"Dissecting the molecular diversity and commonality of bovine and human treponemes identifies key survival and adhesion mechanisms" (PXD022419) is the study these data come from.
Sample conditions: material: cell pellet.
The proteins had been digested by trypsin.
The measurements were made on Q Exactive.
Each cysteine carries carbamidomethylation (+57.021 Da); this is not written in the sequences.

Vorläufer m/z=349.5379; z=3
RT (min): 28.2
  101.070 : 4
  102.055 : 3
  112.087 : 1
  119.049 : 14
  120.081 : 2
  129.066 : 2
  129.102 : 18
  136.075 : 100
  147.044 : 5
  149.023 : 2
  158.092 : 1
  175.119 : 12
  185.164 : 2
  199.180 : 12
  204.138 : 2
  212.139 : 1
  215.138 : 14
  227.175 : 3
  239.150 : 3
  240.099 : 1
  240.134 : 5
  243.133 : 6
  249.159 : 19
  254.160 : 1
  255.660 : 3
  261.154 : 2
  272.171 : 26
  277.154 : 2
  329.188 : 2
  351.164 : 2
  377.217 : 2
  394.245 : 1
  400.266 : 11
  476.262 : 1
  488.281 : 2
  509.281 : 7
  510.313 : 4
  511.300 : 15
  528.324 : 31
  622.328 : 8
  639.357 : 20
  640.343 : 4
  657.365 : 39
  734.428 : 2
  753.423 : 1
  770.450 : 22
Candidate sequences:
1) YILEQKPR | confident, 99%
Chemical formula: C48H79N13O13; Intensity explained: 81%; Cleavages seen: 6 of 7; Measured neutral mass: 1045.592 Da; Order not shown by the fragments: Y1-I2
Annotation: imm. Y (136.075); y5 (657.365); y4 (528.324); y2 (272.171); y6 (770.450); y5-H2O (639.357); a2 (249.159); y4-NH3 (511.300); LE-CO internal (215.138); IL-CO internal (199.180); y1 (175.119); y3 (400.266); LE internal (243.133); y5-NH3 (640.343); y4-H2O (510.313); imm. Q (101.070); IL internal (227.175); imm. E (102.055); b2 (277.154); y5^2 (329.188); y6-NH3^2 (377.217); y2-H2O (254.160); imm. R-NH3 (112.087); y1-NH3 (158.092); y6-NH3 (753.423)